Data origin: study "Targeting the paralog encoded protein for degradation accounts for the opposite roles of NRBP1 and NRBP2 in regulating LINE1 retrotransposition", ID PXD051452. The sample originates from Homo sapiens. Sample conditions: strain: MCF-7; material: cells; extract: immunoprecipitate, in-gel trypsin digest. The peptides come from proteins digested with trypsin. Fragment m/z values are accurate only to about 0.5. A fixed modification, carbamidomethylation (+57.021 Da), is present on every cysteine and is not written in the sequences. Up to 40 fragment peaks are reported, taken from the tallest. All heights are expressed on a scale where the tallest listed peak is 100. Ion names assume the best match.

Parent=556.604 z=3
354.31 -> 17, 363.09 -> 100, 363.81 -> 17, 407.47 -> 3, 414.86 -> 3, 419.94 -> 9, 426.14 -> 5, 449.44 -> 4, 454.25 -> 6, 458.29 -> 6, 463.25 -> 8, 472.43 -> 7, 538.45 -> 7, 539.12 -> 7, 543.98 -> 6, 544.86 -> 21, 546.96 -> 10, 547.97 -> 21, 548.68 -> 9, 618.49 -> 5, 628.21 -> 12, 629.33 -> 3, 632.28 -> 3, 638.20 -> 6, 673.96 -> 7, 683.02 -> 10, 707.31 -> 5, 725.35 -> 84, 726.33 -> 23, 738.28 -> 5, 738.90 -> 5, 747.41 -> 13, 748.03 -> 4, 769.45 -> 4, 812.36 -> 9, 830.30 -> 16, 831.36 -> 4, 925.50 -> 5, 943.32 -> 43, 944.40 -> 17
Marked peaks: 426.14 y3 +NHR | 628.21 y5 +SD | 725.35 y6 +P | 363.09 y6^2 | 419.94 y7^2 +L | 618.49 y11^2 | 683.02 y12^2 +E | 632.28 b6 | 830.30 b8 +PT | 943.32 b9 +L | 472.43 b9^2 | 707.31 y6-H2O | 812.36 b8-H2O | 747.41 b14^2 or y13^2 | 629.33 y5 13C | 726.33 y6 13C | 831.36 b8 13C | 944.40 b9 13C
Putative peptide: SSEEKAPTLPSDNHR
ID confidence: high
Protein match: Ataxin-1 (ATXN1, P54253)
Species: Homo sapiens
Observed mass: 1666.790 Da